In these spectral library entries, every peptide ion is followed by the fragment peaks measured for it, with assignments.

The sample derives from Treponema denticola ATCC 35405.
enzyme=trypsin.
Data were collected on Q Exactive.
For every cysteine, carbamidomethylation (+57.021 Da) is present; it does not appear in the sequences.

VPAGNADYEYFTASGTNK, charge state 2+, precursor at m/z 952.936
120.08=39 "F immonium", 126.05=10, 129.10=79 "y1-18", 130.09=15 "y1-17", 136.08=44 "Y immonium", 138.05=21,
141.10=65 "internal PA-28", 147.11=27 "y1", 169.10=79 "internal PA", 169.13=70 "a2", 172.07=14 "internal GN", 175.12=14,
186.09=10 "internal NA", 197.13=85 "b2", 198.09=11 "internal TN-18", 204.09=5, 209.09=14, 216.10=13 "internal TN",
226.12=85 "internal PAG", 243.11=17 "internal AGN", 243.15=24 "y2-18", 244.13=23 "y2-17", 261.16=60 "y2", 268.17=22 "b3",
269.12=9, 293.11=23 "internal YE", 295.14=20, 297.19=12 "a4", 312.17=17, 314.14=6 "internal AGNA",
323.13=26, 325.19=18 "b4", 327.17=5, 340.16=58 "internal PAGN", 341.11=5, 358.14=14 "internal GNAD",
361.14=10, 362.20=24 "y3", 366.18=22, 383.21=17, 384.19=8, 394.17=34,
401.22=18 "y4-18", 408.14=12 "internal DYE", 411.20=47 "internal PAGNA", 412.14=5, 412.19=10 "internal YFT", 419.23=55 "y4",
422.20=9 "b5-17", 429.17=9, 436.23=9, 439.23=17 "b5", 456.18=14 "internal YEY", 463.19=19,
471.22=8, 481.21=9, 482.27=6 "a6", 488.25=15 "y5-18", 491.19=13, 505.21=6,
506.26=100 "y5", 509.20=41, 510.27=6 "b6", 526.22=56 "internal PAGNAD", 527.22=6, 559.28=12 "y6-18",
560.27=5 "y6-17", 577.29=63 "y6", 608.27=12 "b7-17", 625.29=25 "b7", 660.33=12 "y7-18", 661.31=9,
672.27=13, 678.34=74 "y7", 679.33=5, 689.29=8, 801.30=14, 807.40=10 "y8-18",
818.33=19, 825.41=59 "y8", 894.89=10 "y17-17^2+", 903.40=16 "y17^2+", 917.40=23 "b9", 934.47=5,
964.37=9, 981.40=13, 988.47=68 "y9", 1080.47=15 "b10", 1099.50=14 "y10-18", 1117.52=44 "y10",
1143.51=5, 1211.50=6, 1262.57=5 "y11-18", 1280.58=50 "y11", 1377.60=10 "y12-18", 1395.61=33 "y12",
1466.64=23 "y13", 1580.69=9 "y14", 1637.72=21 "y15", 1708.74=19 "y16"
Confidence in the match: secure

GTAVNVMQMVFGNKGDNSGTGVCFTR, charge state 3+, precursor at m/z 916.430
120.08=22 "F immonium", 129.10=27, 131.08=7 "a2", 136.08=9, 141.07=35 "b2-18", 143.12=19 "internal AV-28",
147.11=4, 149.07=6, 159.08=11 "b2", 167.08=22, 169.10=6, 171.11=10 "internal AV",
173.09=5 "internal TA", 175.12=20 "y1", 184.11=8, 186.12=26 "internal KG", 203.12=10, 205.10=4 "internal FG",
209.09=4, 212.10=100 "b3-18", 214.12=41 "internal VN", 219.15=6 "internal VF-28", 222.12=5, 226.12=15,
230.11=23 "b3", 232.11=6 "internal MQ-28", 240.13=5, 243.08=5, 243.15=4 "internal NK", 247.14=5 "internal VF",
260.11=58 "internal MQ", 266.15=5, 268.17=4, 276.17=9 "y2", 283.14=9, 283.18=8,
284.16=7, 285.16=17 "internal AVN", 299.13=5, 301.19=15 "a4", 309.12=4, 311.17=5 "b4-18",
313.19=9 "internal VNV", 319.14=7 "internal FGN", 326.14=6, 327.13=6, 329.18=8 "b4", 337.15=5,
342.14=5, 345.16=10 "internal NVM", 359.17=21 "internal VMQ", 380.19=5, 384.22=5 "internal AVNV", 391.15=26 "internal MQM",
398.20=8, 408.19=12, 423.23=10 "y3", 425.21=8 "b5-18", 426.20=21 "b5-17", 430.21=5,
443.22=5 "b5", 456.19=4, 462.22=5, 473.22=8 "internal NVMQ", 490.21=10 "internal VMQM", 497.27=6,
507.25=5, 524.28=4 "b6-18", 525.27=9 "b6-17", 542.29=5 "b6", 566.24=5 "y4-17", 583.26=22 "y4",
604.26=7, 682.33=6 "y5", 699.82=10 "y13^2+", 739.35=18 "y6", 785.36=8 "y15^2+", 840.40=8 "y7",
841.39=4, 850.38=6 "y16-17^2+", 858.89=13 "y16^2+", 897.42=21 "y8", 908.42=6 "y17^2+", 929.49=4,
973.94=6 "y18^2+", 984.46=17 "y9", 1029.46=7 "y19-17^2+", 1081.47=5 "y10-17", 1098.50=36 "y10", 1103.50=7 "y20^2+",
1213.53=11 "y11", 1253.52=4 "y12-17", 1270.54=46 "y12", 1398.64=11 "y13", 1512.69=6 "y14", 1552.68=5 "y15-17",
1569.71=21 "y15", 1699.76=5 "y16-17", 1716.77=20 "y16", 1815.84=6 "y17"
Confidence in the match: secure